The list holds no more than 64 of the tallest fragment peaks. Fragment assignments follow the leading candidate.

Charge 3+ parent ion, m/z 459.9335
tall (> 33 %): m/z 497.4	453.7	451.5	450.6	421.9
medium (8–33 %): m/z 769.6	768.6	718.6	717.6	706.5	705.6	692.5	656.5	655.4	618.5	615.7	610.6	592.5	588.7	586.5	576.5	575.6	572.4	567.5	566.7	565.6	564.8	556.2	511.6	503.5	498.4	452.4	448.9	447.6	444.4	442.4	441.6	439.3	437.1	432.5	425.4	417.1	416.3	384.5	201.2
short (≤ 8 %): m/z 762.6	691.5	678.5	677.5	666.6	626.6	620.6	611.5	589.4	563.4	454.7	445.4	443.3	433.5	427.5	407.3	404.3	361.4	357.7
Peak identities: y4 (497.4), y5 (610.6), y9^2 (511.6), y10^2 (575.6), y11^3 (421.9), b6 (655.4), b7 (768.6), b8^2 (441.6), y5-18 (592.5), a2 (201.2), y5 isotope (611.5), b7 isotope (769.6)
Best candidate: DIKPSNLLVNHK, highly likely, 95%
Formula: C61H104N18O18
Theoretical neutral mass: 1376.7776 Da
Mass error: +0.8 ppm
Bonds covered: 6 of 11
Protein: mitogen-activated protein kinase kinase (NQK-1, D8SYB3)
Protein's organism: Selaginella moellendorffii
Neutral mass: 1376.779 Da
Order taken from the database: P4-N6, V9-K12

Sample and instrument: Sample: Selaginella moellendorffii. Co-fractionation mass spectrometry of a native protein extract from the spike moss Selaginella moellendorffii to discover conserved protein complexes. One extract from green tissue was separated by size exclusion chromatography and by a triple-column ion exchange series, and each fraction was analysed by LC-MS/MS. Sample conditions: run type: fraction series; material: green tissue; extract: native protein extract, size exclusion chromatography; fraction: SEC fraction 05. Digestion protease: trypsin. Which instrument? Orbitrap Fusion Lumos. The fragment scans are low resolution (about ±0.5 m/z).